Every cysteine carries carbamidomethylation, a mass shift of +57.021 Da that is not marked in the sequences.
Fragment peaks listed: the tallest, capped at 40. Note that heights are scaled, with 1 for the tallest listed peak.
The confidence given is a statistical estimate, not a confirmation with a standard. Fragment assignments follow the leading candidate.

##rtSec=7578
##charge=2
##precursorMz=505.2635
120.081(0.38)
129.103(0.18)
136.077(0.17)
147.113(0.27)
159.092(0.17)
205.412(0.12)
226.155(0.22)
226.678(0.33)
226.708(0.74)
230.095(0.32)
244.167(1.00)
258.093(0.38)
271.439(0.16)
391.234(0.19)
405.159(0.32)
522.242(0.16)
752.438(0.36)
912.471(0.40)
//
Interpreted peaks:
y(1)+	147.113
y(2)+	244.167
y(3)+	391.234
y(6)+	752.438
y(7)+	912.471
b(2)+	258.093
b(3)+	405.159
y(1)-H2O+	129.103
y(2)-H2O+	226.155
a(2)+	230.095
internal CFLT	522.242
Imm-F	120.081
Best candidate: PCFLTFPK (99%)
Elemental formula: C49H72N10O11S | Mass error: +2.1 ppm | Explained intensity: 71% | Bonds covered: 6 of 7 | Source protein: Nucleolar complex protein 2 homolog (NOC2L, Q9Y3T9) | Measured neutral mass: 1008.512 Da | Stretches of unproven order: L4-T5

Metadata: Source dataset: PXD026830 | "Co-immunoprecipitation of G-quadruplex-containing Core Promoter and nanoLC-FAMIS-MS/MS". Taxon: Homo sapiens. Conditions of this sample: strain: HEK293T; material: nuclear extract; extract: pull-down with biotinylated G4-containing core promoter DNA; treatment: vehicle (DMSO). The digest was prepared with trypsin. Instrument and fragmentation method: Orbitrap Exploris 480, HCD.